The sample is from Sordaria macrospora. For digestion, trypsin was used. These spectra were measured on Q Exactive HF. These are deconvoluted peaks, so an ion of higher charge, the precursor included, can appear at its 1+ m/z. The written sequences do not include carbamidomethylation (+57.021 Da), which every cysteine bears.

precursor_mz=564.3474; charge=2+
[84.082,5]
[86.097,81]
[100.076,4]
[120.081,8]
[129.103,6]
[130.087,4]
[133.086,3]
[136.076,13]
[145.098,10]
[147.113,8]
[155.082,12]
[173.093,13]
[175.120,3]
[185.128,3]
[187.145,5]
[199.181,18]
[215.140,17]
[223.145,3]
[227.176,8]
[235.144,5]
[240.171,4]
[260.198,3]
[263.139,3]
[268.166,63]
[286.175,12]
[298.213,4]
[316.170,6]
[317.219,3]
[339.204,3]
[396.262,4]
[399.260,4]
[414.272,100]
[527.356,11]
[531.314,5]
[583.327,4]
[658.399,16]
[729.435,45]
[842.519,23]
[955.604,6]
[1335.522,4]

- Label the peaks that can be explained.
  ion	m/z
y1	147.113
y2	260.198
y3	317.219
y4	414.272
y5	527.356
y6	658.399
y7	729.435
y8	842.519
y9	955.604
b2	173.093
b3	286.175
b4	399.260
y1-H2O	129.103
y1-NH3	130.087
y4-H2O	396.262
b2-H2O	155.082
b3-H2O	268.166
b6-H2O	583.327
a2	145.098
int LA	185.128
int TL-CO	187.145
int LL-CO	199.181
int TL	215.140
int LL	227.176
int LLA	298.213
int LAM	316.170
Imm-K-NH3	84.082
Imm-L/I	86.097

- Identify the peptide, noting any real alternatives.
  ATLLAMIPGLK - very high, 99%

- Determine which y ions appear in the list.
  y1, y2, y3, y4, y5, y6, y7, y8 and y9.

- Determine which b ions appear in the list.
  b2, b3 and b4.

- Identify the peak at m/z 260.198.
  m/z 260.198 is identified as y2, representing the last 2 residues (LK), charge 1+.